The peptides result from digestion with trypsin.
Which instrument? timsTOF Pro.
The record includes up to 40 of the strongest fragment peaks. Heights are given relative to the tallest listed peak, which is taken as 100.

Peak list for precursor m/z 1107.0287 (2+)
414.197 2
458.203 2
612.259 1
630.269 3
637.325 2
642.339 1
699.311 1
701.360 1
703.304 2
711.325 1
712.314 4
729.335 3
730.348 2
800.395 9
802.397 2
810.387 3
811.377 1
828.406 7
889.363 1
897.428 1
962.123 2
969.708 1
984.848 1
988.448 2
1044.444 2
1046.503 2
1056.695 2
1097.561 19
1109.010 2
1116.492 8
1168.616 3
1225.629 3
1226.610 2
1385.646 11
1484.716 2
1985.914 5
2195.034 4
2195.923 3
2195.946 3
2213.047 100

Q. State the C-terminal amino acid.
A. Arginine, symbol R.

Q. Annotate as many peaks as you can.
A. {"414.197": "b4", "612.259": "b6-H2O", "630.269": "b6", "637.325": "y5", "711.325": "b7-H2O", "712.314": "b7-NH3", "729.335": "b7", "800.395": "y6", "810.387": "b8-H2O", "811.377": "b8-NH3", "828.406": "b8", "988.448": "b9", "1097.561": "y9", "1116.492": "b11", "1225.629": "y11", "1385.646": "y12", "1484.716": "y13", "1985.914": "y18", "2213.047": "precursor"}

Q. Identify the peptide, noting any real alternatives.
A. LNADTDVVC[Carbamidomethyl]GAPSIYLDYAR
How sure: very high, 99%

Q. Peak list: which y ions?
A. y5, y6, y9, y11, y12, y13 and y18.

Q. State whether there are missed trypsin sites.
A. Zero missed sites.